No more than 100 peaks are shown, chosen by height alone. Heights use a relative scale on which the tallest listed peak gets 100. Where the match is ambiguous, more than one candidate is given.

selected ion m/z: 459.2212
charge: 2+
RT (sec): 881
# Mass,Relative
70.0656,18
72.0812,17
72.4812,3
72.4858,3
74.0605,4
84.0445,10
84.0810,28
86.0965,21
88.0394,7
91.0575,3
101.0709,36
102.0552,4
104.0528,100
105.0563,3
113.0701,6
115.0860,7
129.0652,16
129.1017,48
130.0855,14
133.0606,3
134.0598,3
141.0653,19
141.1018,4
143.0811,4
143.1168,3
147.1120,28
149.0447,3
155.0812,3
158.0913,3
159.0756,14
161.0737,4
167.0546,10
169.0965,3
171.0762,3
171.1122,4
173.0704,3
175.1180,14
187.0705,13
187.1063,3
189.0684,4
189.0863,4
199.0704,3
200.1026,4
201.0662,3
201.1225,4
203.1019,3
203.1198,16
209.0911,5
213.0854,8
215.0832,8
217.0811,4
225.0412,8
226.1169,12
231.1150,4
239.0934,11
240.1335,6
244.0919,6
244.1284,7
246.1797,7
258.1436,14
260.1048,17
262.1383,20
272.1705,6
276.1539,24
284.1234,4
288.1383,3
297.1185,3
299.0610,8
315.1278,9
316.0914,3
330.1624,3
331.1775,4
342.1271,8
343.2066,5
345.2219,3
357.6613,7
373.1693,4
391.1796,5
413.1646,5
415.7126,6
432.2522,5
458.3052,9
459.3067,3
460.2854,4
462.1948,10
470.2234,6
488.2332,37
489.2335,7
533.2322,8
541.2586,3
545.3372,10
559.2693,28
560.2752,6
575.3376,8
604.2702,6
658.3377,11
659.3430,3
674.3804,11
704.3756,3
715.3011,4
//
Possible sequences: {"AGMVAPDEK": "99%"}
Theoretical neutral mass: 916.4324 Da | Precursor error: -5.0 ppm | Bond coverage: 7 of 8 | Protein match: 3-isopropylmalate dehydratase large subunit (leuC, A0A0K2GK01) | Residues: 231-239 | Species: Nitrospira moscoviensis | Measured neutral mass: 916.428 Da | Residues the ladder does not order: A1-G2
Ions assigned: y1 147.11; y2 276.15; y3 391.18; y4 488.23; y5 559.27; y6 658.34; b2 129.07; b3 260.10; y1-H2O 129.10; y1-NH3 130.09; y2-H2O 258.14; y3-H2O 373.17; y4-H2O 470.22; y5-H2O 541.26; a2 101.07; int. AP-CO 141.10; int. VA-CO 143.12; int. GM-CO 161.07; int. AP 169.10; int. VA 171.11; int. GM 189.07; int. MV-CO 203.12; int. PD 213.09; int. MV 231.12; int. APD 284.12; int. GMV 288.14; int. PDE 342.13; int. APDE 413.16; imm. P 70.07; imm. V 72.08; imm. E-H2O 84.04; imm. K-NH3 84.08; imm. D 88.04; imm. E 102.06; imm. M 104.05; imm. M 13C 105.06; y4 13C 489.23; y5 13C 560.28; y6 13C 659.34

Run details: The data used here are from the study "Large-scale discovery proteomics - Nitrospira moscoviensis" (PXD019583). Species sampled: Nitrospira moscoviensis. Conditions of this sample: run type: fraction series; strain: M-1; genome: NZ_CP011801.1; material: cells; medium: NOB mineral salts medium with nitrite; setting: membrane bioreactor, steady state; extract: soluble protein fraction, high pH reversed-phase fractionated; fraction: high pH fraction 1. Proteins were proteolysed with trypsin. The instrument was Q Exactive.